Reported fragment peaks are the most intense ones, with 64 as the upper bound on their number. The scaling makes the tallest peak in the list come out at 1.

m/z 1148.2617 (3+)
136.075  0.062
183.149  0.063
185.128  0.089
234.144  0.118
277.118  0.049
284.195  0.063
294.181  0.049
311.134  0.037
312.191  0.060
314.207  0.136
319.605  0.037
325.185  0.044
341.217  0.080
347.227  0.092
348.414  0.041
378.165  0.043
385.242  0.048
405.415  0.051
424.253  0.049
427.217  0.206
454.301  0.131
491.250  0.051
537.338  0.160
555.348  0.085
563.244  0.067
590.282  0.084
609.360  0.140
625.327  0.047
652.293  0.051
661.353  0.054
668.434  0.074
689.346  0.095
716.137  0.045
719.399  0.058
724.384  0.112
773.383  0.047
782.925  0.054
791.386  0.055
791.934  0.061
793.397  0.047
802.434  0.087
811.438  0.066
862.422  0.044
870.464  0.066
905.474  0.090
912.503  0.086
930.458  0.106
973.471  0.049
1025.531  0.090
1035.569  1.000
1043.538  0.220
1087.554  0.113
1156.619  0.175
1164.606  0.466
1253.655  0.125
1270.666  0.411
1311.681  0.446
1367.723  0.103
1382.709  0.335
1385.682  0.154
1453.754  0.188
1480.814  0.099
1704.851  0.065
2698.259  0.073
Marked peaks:
y2 234.144
y3 347.227
y5 609.360
y6 724.384
y9 1035.569
y10 1164.606
y11 1311.681
y12 1382.709
y13 1453.754
b2 185.128
b3 284.195
b4 341.217
b5 454.301
b6 555.348
b7 668.434
b9 912.503
b10 1043.538
b11 1156.619
b12 1270.666
b13 1367.723
b14 1480.814
y18-NH3^2 973.471
b6-H2O 537.338
b10-H2O 1025.531
FE internal 277.118
PIT-H2O internal 294.181
PIT internal 312.191
LNP internal 325.185
DYV internal 378.165
GLTL internal 385.242
PTLD internal 427.217
LDYV internal 491.250
PTLDY internal 590.282
PTLDYV internal 689.346
immonium Y 136.075
Candidate: IAVGLTLDEMLNPITGTSYAAFEPTLDYVISK (firm, 99%)
Formula: C157H248N34O50S
Theoretical neutral mass: 3441.7629 Da
Explained intensity: 74%
Backbone bonds with an ion: 21 of 31
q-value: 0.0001
Species: Staphylococcus aureus
Measured neutral mass: 3441.763 Da

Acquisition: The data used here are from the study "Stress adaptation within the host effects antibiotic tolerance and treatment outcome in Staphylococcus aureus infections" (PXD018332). The analysed material came from Staphylococcus aureus. Sample conditions: extract: insoluble protein fraction, trypsin digest. Digestion protease: trypsin. Spectrometer: Q Exactive.